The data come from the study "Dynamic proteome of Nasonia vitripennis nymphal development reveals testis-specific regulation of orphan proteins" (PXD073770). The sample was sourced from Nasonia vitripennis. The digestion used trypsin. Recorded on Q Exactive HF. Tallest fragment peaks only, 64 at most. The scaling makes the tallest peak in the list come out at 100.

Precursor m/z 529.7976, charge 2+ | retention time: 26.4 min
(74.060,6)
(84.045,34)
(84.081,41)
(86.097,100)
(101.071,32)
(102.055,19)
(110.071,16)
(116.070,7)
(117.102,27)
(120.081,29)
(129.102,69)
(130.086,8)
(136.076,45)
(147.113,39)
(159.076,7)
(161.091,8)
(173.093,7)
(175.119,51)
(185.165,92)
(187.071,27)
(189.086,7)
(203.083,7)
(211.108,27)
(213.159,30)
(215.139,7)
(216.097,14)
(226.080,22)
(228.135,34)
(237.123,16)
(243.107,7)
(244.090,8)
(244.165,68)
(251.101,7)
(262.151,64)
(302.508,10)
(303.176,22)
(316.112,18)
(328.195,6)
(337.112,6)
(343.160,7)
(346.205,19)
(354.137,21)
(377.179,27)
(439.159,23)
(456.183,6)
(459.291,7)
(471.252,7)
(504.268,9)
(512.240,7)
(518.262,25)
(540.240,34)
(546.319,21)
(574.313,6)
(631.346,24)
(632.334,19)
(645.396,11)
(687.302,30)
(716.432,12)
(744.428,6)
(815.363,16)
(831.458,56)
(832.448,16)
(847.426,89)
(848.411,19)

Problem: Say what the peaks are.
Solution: 147.113: y1 +K, 346.205: y3 +QA, 459.291: y4 +I, 546.319: y5 +S, 645.396: y6 +V, 716.432: y7 +A, 831.458: y8 +D, 228.135: b2 +VQ, 343.160: b3 +D, 129.102: y1-H2O, 130.086: y1-NH3, 328.195: y3-H2O, 471.252: y9-H2O(2+), 211.108: b2-NH3, 84.045: immonium Q-NH3, 84.081: immonium K-NH3, 86.097: immonium L/I, 101.071: immonium Q

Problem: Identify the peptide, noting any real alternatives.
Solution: VQDAVSIQAK [confident, 99%]

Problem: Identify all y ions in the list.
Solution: y1, y3, y4, y5, y6, y7 and y8.

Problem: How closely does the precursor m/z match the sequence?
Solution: The deviation from the calculated m/z of 529.7957 is +3.7 ppm.